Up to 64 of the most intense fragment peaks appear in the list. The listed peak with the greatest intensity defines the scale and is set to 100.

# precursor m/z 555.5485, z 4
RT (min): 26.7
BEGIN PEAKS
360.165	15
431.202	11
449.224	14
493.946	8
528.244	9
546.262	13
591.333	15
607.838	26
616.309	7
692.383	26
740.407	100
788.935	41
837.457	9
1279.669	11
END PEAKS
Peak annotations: 607.838 is y10++, 740.407 is y13++ +PPA, 493.946 is y13+++, 788.935 is y14++ +P, 837.457 is y15++ +P, 546.262 is b5, 528.244 is b5-H2O
Proposed sequence: EFTAPPPPPAPVKEEKVEEK [weak]

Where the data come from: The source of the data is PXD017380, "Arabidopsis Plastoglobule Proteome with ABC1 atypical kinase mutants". The biological material was derived from Arabidopsis thaliana. Sample details: strain: Col-0; time: 2.5 weeks growth; medium: soil, 16 hour photoperiod. Proteins were digested with trypsin. Measured on Q Exactive.